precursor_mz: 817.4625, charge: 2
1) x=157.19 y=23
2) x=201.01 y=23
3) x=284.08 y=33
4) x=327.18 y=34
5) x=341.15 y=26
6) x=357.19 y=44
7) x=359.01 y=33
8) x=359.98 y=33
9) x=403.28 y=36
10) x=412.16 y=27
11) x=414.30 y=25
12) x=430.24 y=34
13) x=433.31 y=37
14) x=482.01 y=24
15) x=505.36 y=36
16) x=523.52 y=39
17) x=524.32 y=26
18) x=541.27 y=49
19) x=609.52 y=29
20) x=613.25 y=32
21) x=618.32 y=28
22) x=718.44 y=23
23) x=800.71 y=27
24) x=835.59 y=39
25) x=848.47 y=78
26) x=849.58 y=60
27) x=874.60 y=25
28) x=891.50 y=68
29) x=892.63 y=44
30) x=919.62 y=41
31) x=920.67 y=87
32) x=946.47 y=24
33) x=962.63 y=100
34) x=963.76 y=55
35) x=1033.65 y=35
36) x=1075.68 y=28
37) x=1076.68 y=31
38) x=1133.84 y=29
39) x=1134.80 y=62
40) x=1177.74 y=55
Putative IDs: {"VGSTLTIAPYVVK[Carbamyl]DK": 0.30, "VGSTLTIAPYVVKDK[Carbamyl]": 0.10}
Precursor neutral mass: 1632.910 Da
Matched peaks (top candidate): [(157.19, "b(2)"), (327.18, "b(4)-H2O"), (433.31, "y(3)"), (482.01, "y(8)++"), (541.27, "b(6)-H2O"), (874.60, "y(7)-NH3"), (891.50, "y(7)"), (892.63, "y(7) M+1"), (962.63, "y(8)"), (963.76, "y(8) M+1"), (1075.68, "y(9)")]

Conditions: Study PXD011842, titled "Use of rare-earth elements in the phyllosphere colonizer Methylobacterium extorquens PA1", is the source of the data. Sample from Methylorubrum extorquens PA1. Sample conditions: strain: PA1; material: bacterial cells. The digesting enzyme was trypsin. Mass spectrometer: Orbitrap Fusion. Fragmentation method: HCD. Fragment m/z values are accurate only to about 0.5.